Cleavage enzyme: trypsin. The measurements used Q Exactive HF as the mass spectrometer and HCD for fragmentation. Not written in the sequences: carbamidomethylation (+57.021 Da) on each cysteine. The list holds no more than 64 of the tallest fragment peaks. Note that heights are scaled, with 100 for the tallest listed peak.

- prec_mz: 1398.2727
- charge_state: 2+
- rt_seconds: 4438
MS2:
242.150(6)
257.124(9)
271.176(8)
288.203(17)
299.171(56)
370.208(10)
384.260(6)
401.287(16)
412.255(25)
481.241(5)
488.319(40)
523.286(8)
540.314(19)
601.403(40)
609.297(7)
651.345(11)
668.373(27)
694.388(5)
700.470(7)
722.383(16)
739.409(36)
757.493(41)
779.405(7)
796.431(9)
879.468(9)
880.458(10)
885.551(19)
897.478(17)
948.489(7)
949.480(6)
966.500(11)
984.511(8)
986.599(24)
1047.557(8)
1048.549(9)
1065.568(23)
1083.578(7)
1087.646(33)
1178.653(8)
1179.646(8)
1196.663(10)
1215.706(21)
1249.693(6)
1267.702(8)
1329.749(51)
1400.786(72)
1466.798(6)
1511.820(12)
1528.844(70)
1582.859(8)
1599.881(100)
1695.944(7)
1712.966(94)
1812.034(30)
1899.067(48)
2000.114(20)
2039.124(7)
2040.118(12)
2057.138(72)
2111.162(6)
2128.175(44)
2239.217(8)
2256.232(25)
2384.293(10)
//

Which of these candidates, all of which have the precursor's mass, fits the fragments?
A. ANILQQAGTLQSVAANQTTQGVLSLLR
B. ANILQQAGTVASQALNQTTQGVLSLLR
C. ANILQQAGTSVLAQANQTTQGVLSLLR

Best fit: C
Ion matches (b and y): 26 for A, 25 for B and 34 for C.

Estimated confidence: 99%
Ions assigned:
  242.150 internal LQ
  257.124 internal QQ
  271.176 a3
  288.203 y2
  299.171 b3
  370.208 internal LQQ
  384.260 y3-NH3
  401.287 y3
  412.255 b4
  488.319 y4
  523.286 b5-NH3
  540.314 b5
  601.403 y5
  651.345 b6-NH3
  668.373 b6
  700.470 y6
  722.383 b7-NH3
  739.409 b7
  757.493 y7
  779.405 b8-NH3
  796.431 b8
  879.468 b9-H2O
  880.458 b9-NH3
  885.551 y8
  897.478 b9
  966.500 b10-H2O
  984.511 b10
  986.599 y9
  1065.568 b11-H2O
  1083.578 b11
  1087.646 y10
  1178.653 b12-H2O
  1179.646 b12-NH3
  1196.663 b12
  1215.706 y11
  1249.693 b13-H2O
  1267.702 b13
  1329.749 y12
  1400.786 y13
  1466.798 b15
  1511.820 y14-NH3
  1528.844 y14
  1582.859 y15-NH3
  1599.881 y15
  1695.944 y16-NH3
  1712.966 y16
  1812.034 y17
  1899.067 y18
  2000.114 y19
  2039.124 y20-H2O
  2040.118 y20-NH3
  2057.138 y20
  2111.162 y21-NH3
  2128.175 y21
  2239.217 y22-NH3
  2256.232 y22
  2384.293 y23